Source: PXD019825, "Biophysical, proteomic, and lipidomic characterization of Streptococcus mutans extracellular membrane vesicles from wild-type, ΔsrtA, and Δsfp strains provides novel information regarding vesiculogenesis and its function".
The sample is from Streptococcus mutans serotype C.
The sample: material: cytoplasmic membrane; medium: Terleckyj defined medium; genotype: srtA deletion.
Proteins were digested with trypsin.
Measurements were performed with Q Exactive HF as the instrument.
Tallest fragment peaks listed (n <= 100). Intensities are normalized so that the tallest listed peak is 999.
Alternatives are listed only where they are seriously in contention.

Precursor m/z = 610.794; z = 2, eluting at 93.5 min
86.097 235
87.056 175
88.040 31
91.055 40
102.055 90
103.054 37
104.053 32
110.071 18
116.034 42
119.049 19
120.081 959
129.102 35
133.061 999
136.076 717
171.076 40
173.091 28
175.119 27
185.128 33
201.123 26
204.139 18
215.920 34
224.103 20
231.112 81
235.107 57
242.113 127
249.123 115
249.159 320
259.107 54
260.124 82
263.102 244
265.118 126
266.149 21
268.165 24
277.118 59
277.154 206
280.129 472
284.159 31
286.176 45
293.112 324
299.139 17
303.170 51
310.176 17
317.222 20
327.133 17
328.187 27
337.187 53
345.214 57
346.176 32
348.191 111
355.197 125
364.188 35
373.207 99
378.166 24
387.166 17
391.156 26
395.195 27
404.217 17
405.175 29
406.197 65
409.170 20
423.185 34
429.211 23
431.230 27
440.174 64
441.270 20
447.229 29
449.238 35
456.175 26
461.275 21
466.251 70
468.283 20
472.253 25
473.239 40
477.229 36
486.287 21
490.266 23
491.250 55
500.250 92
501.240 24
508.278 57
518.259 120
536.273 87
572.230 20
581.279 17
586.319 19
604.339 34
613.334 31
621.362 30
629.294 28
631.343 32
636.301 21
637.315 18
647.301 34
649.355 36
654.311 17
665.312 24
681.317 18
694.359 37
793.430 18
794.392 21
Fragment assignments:
mz,ion
133.061,y1
120.081,Imm-F
136.076,Imm-Y
280.129,y2
293.112,YE internal
249.159,a2
263.102,y2-NH3
86.097,Imm-L/I
277.154,b2
87.056,Imm-N
242.113,STA-H2O internal
265.118,YE-CO internal
518.259,b5-H2O
249.123,EF-CO internal
348.191,ALY internal
373.207,LSTA internal
102.055,Imm-E
536.273,b5
260.124,STA internal
406.197,LYE internal
277.118,EF internal
508.278,a5
259.107,EF-H2O internal
286.176,TAL internal
116.034,y1-NH3
649.355,b6
449.238,TALY internal
364.188,b3
185.128,AL internal
346.176,b3-H2O
631.343,b6-H2O
621.362,a6
447.229,b4-H2O
173.091,TA internal
391.156,y3-H2O
201.123,LS internal
268.165,TAL-H2O internal
409.170,y3
572.230,y4
Possible identities:
* YLSTALYEFN (0.99)
Molecular formula: C58H81N11O18
Backbone bonds with an ion: 7 of 9
Protein match: Cysteine synthase (cysK, A0AAX1JZP6)
Residues: 299-308
Taxon: Streptococcus mutans
Order taken from the database: Y1-L2, T4-A5
Probably mixed in: EGLMTTIHAYTGDQMVLDGPHR, 4+, precursor 611.29. Ions: y1 175.119, y4 466.251, y5 581.279, y6 694.359, y7 793.430